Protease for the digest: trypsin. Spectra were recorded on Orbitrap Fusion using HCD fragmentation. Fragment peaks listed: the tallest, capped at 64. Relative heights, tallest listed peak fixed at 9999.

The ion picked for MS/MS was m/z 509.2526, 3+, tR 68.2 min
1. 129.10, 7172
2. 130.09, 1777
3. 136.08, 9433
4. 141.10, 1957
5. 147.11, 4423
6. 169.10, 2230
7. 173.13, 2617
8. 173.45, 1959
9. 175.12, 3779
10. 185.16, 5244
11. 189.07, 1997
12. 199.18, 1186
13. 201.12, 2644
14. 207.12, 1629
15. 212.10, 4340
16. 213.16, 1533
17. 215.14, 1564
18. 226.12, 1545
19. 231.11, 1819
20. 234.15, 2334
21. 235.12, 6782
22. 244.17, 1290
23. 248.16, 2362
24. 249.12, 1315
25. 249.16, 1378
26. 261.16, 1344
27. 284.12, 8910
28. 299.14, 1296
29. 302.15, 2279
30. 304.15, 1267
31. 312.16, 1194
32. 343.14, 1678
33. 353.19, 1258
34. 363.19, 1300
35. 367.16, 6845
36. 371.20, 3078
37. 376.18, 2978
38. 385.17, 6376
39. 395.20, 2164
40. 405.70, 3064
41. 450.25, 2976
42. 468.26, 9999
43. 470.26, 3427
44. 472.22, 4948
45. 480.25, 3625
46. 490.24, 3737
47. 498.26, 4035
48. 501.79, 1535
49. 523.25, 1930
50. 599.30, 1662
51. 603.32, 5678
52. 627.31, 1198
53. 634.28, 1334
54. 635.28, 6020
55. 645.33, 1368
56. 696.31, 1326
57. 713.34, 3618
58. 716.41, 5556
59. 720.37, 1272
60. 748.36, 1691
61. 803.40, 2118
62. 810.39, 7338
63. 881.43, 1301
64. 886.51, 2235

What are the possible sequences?
PADTIFAPNMPHSK, 0.99

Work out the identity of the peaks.
147.11  y1
234.15  y2
371.20  y3
468.26  y4
599.30  y5
713.34  y6
810.39  y7
405.70  y7^2
881.43  y8
169.10  b2
284.12  b3
385.17  b4
498.26  b5
645.33  b6
129.10  y1-18
130.09  y1-17
353.19  y3-18
450.25  y4-18
226.12  y4-17^2
696.31  y6-17
367.16  b4-18
480.25  b5-18
627.31  b6-18
141.10  a2
470.26  a5
207.12  internal PH-28
212.10  internal PN
215.14  internal TI
235.12  internal PH
343.14  internal PNM

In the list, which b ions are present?
b2, b3, b4, b5 and b6.

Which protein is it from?
Nickel ABC transporter, periplasmic nickel-binding protein (nikA, D5RAX1), residues 322 to 335.

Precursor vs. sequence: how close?
Using the theoretical m/z of 509.2538, one obtains an error of -2.3 ppm.